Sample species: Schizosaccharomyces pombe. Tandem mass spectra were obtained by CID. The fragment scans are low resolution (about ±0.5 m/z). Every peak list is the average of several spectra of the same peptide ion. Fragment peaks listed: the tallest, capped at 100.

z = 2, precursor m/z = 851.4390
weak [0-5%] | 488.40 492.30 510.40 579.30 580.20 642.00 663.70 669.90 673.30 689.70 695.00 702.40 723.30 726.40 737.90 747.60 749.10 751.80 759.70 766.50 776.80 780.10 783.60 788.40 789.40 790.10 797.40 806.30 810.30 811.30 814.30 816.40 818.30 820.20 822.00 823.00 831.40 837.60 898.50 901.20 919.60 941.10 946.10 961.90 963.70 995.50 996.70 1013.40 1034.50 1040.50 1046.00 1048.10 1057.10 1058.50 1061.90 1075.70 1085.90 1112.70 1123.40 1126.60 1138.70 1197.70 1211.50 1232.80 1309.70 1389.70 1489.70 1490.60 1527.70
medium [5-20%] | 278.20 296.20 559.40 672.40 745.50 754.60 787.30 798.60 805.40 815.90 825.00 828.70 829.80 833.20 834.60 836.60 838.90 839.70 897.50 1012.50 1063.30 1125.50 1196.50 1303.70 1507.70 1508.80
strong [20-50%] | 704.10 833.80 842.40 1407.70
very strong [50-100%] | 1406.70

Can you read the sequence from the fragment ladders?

Precursor at m/z 851.4390 and 2+, hence neutral mass 1700.863 Da.

y fragments, read from the C-terminus, starting with one water and one proton (19.018):
y(n) 492.30: +473.28 = residues not identified by this step
y(n) 579.30: +87.00 = S
y(n) 726.40: +147.10 = F
y(n) 897.50: +171.10 = tentatively G + N, order unknown
y(n) 1012.50: +115.00 = D
y(n) 1125.50: +113.00 = L/I
y(n) 1196.50: +71.00 = A
y(n) 1309.70: +113.20 = L/I
y(n) 1406.70: +97.00 = P
y(n) 1507.70: +101.00 = T
From the last y ion to the intact peptide (MH+): 194.17 = tentatively G + H, or P + P, order unknown

b ladder as read from the N-terminus, with a proton (1.007) as the base:
b(n) 296.20: +295.19 = residues not identified by this step
b(n) 805.40: +509.20 = residues not identified by this step
b(n) 919.60: +114.20 = N
b(n) 1123.40: +203.80 = tentatively C + T, or F + G, or G + M(+15.99), order unknown
b(n) 1527.70: +404.30 = residues not identified by this step
Last b ion to whole peptide (MH+, less water): 156.16 = R

b 919.60 plus y 726.40 differs from the neutral mass plus two protons by 56.88 = G
b 1527.70 plus y 492.30 differs from the neutral mass plus two protons by 317.12 = tentatively M + W, order unknown

Together the steps give <gap 194.17>TPLALDNGFS<gap 317.12>R, with each open stretch written as its mass. I and L are not distinguished.

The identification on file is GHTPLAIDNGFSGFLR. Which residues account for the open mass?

The gap of 194.17 is GH, calculated 194.080.
The gap of 317.12 is GFL, calculated 317.174.
Total: 1700.863 Da calculated, 1700.863 Da from the precursor.

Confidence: high, 99%
Labelled peaks: 1406.70 (y13), 1407.70 (y13 iso1), 842.40 (parent-H2O++), 704.10 (y13++), 897.50 (y8), 1012.50 (y9), 754.60 (y14++), 1125.50 (y10), 278.20 (b3-H2O), 1507.70 (y14), 672.40 (b7-H2O), 1196.50 (y11), 805.40 (b8), 296.20 (b3), 787.30 (b8-H2O), 559.40 (b6-H2O), 1508.80 (y14 iso1), 898.50 (y8 iso1), 1489.70 (y14-H2O), 1013.40 (y9 iso1), 1126.60 (y10 iso1), 806.30 (b8 iso1), 995.50 (y9-NH3), 1197.70 (y11 iso1), 1490.60 (y14-H2O iso1), 919.60 (b9), 1309.70 (y12), 788.40 (b8-H2O iso1), 726.40 (y6), 492.30 (y4), 1389.70 (y13-NH3), 579.30 (y5), 1123.40 (b11), 1527.70 (b15), 673.30 (b7-H2O iso1)